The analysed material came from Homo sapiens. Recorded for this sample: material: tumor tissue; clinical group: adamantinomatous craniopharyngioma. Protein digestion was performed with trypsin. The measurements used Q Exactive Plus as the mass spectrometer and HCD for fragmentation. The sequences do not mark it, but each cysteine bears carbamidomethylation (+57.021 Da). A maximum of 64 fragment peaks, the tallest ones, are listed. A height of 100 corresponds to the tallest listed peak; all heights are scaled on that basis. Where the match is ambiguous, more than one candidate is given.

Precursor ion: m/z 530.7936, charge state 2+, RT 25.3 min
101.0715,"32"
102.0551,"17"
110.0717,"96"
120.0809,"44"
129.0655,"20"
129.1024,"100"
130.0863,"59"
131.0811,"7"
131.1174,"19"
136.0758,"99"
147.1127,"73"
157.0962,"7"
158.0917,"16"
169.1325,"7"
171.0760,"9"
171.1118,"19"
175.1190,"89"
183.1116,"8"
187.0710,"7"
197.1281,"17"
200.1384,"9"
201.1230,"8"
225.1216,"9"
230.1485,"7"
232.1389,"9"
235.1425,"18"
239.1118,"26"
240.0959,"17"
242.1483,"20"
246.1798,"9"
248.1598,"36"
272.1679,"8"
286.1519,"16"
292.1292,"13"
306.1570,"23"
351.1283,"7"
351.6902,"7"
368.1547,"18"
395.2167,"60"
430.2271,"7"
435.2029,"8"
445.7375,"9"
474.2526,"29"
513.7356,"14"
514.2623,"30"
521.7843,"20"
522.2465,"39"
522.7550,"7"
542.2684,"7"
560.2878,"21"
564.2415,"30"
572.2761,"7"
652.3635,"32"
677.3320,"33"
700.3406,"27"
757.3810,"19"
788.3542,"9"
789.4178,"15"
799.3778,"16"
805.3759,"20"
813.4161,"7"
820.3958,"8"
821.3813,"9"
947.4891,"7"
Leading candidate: LGTHYQITK
P(correct): 99%
Theoretical neutral mass: 1059.5713 Da | Cleavages seen: 8 of 8 | Residues the ladder does not order: none
What each peak is: y1-H2O+ at 129.1024, immonium Y at 136.0758, immonium H at 110.0717, y1+ at 147.1127, y6++ at 395.2167, y1-NH3+ at 130.0863, y2+ at 248.1598, y5+ at 652.3635, immonium Q at 101.0715, y8++ at 474.2526, b6+ at 700.3406, int TH at 239.1118, int QI at 242.1483, prec-H2O++ at 521.7843, b2+ at 171.1118, y6+ at 789.4178, int YQ at 292.1292, y7++ at 445.7375, b5+ at 572.2761, y8+ at 947.4891, y2-H2O+ at 230.1485, int HYQI at 542.2684, b7+ at 813.4161